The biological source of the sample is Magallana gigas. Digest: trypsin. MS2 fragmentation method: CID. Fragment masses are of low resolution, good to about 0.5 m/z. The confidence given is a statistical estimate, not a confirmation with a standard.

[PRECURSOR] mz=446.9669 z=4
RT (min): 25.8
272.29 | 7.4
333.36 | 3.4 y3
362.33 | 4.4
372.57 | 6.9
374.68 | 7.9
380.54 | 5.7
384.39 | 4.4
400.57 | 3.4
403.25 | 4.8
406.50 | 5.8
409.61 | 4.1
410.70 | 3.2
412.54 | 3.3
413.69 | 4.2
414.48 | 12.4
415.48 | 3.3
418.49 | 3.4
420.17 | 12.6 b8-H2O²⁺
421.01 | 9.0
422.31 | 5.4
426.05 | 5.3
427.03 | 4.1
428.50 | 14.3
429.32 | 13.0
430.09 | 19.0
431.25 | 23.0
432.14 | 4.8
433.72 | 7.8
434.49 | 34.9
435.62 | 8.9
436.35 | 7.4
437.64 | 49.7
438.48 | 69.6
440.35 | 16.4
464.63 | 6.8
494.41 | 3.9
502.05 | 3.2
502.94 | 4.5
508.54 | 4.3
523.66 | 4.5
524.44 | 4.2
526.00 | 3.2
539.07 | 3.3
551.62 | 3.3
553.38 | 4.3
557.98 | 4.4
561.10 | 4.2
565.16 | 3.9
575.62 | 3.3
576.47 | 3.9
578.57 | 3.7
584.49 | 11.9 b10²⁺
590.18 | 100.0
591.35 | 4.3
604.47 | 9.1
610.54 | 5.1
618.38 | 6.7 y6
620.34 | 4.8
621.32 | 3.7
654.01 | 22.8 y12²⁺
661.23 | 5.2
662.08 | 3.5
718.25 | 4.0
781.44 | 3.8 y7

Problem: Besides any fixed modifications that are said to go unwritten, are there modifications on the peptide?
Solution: None.

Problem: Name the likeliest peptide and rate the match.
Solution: {"QNHVSGPHFYGNNSVK": 0.99}

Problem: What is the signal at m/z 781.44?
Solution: That peak, m/z 781.44, is y7: the last 7 residues (YGNNSVK), charge 1+.

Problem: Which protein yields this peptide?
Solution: C2 domain-containing protein (A0A8W8J0S9), residues 1763 to 1778 (shared; other genes: 7).